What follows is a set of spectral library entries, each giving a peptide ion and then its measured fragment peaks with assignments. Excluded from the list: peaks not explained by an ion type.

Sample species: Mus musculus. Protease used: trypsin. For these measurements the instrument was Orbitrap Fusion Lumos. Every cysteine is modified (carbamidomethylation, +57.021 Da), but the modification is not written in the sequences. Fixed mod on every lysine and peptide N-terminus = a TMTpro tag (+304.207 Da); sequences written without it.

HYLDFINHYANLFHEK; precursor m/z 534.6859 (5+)
110.072|10000 [H immonium]
120.081|3142 [F immonium]
136.076|6948 [Y immonium]
221.641|908 [b1++]
229.119|297 [LD internal]
235.110|275 [YA internal]
252.111|543 [NH internal]
303.174|676 [b2++]
305.217|777 [whole tag]
359.215|1287 [y3++]
392.184|329 [YLD internal]
414.282|867 [a1]
417.229|2661 [b4++]
442.276|4172 [b1]
451.322|1951 [y1]
489.296|305 [y5++]
490.766|648 [b5++]
539.254|283 [YLDF internal]
580.367|2720 [y2]
605.343|688 [b2]
663.853|488 [b8-H2O++]
672.855|468 [b8++]
717.427|1204 [y3]
833.457|477 [b4]
952.529|323 [a5]
980.522|353 [b5]
1093.610|312 [b6]
1207.656|310 [b7]
How sure: 0.90

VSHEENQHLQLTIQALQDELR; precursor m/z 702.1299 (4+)
101.071|3711 [Q immonium]
110.072|9111 [H immonium]
175.120|2727 [y1]
242.151|1769 [LQ internal]
288.204|2849 [y2]
314.692|1660 [b3++]
379.214|2356 [b4++]
404.286|1660 [b1]
417.248|2871 [y3]
422.547|2260 [b8+++]
443.735|1400 [b5++]
460.241|1625 [b9+++]
491.320|2396 [b2]
500.757|2563 [b6++]
502.927|6509 [b10+++]
532.275|2710 [y4]
564.787|7256 [b7++]
633.316|10000 [b8++]
643.308|1890 [y5-NH3]
660.333|4729 [y5]
689.858|5361 [b9++]
753.888|6094 [b10++]
773.419|5142 [y6]
810.433|2261 [b11++]
844.456|7124 [y7]
851.949|4724 [b12-H2O++]
955.490|2937 [y8-NH3]
972.517|4775 [y8]
1085.602|1842 [y9]
1128.564|2830 [b7]
How sure: 0.99

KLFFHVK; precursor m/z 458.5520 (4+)
110.072|10000 [H immonium]
120.081|3650 [F immonium]
209.141|551 [HV-CO internal]
237.136|391 [HV internal]
285.137|270 [FH internal]
344.228|305 [y3++]
369.262|1437 [b1++]
425.805|2908 [b2++]
451.321|3716 [y1]
499.340|5425 [b3++]
550.395|2267 [y2]
572.876|1996 [b4++]
641.405|249 [b5++]
687.448|808 [y3]
834.511|282 [y4]
How sure: 0.99

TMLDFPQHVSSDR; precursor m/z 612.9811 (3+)
110.072|6983 [H immonium]
120.081|10000 [F immonium]
175.120|5068 [y1]
209.141|1640 [HV-CO internal]
226.122|1020 [PQ internal]
237.136|997 [HV internal]
305.218|1922 [whole tag]
406.261|1668 [b1]
464.213|2592 [y4]
537.307|2553 [b2]
563.281|2578 [y5]
650.394|1139 [b3]
700.340|3394 [y6]
765.418|8926 [b4]
912.487|1489 [b5]
925.461|1917 [y8]
How sure: 0.99